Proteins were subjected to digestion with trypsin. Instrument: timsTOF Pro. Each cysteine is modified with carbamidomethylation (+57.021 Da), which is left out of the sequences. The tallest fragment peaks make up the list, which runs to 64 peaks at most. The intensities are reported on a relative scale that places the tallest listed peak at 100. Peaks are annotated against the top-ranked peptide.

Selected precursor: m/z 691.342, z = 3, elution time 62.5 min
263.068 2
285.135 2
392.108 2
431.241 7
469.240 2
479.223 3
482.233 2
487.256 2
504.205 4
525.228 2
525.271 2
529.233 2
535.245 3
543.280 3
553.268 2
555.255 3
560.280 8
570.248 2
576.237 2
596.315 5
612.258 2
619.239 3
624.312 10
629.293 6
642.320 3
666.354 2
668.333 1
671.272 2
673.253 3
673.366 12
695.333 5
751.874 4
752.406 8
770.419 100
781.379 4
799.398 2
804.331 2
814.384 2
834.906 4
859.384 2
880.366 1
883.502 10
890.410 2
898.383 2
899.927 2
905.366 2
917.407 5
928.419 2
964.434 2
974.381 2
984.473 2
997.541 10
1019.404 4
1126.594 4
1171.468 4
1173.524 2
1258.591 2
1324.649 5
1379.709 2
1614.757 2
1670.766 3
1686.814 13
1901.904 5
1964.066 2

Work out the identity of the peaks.
y3 (431.24) | y4 (560.28) | y5 (673.37) | y6 (770.42) | y7 (883.50) | y8 (997.54) | y9 (1126.59) | y15 (1686.81) | y17 (1901.90) | b9 (799.40) | y6-H2O (752.41) | y11-CH4SO (1324.65) | y15-H2O++ (834.91) | b6-H2O (482.23) | b7-H2O (553.27) | b8-H2O (666.35) | b9-H2O (781.38) | b10-H2O (928.42) | internal DM(ox) (263.07) | internal FH (285.14) | internal PLEF (487.26) | internal PLEFH (624.31)

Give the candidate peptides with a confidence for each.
{"GLSQGGALDM(ox)ENIPLEFHK": "confident, 99%"}

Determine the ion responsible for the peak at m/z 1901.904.
m/z 1901.904 corresponds to y17, i.e. the last 17 residues (SQGGALDMENIPLEFHK), charge 1+.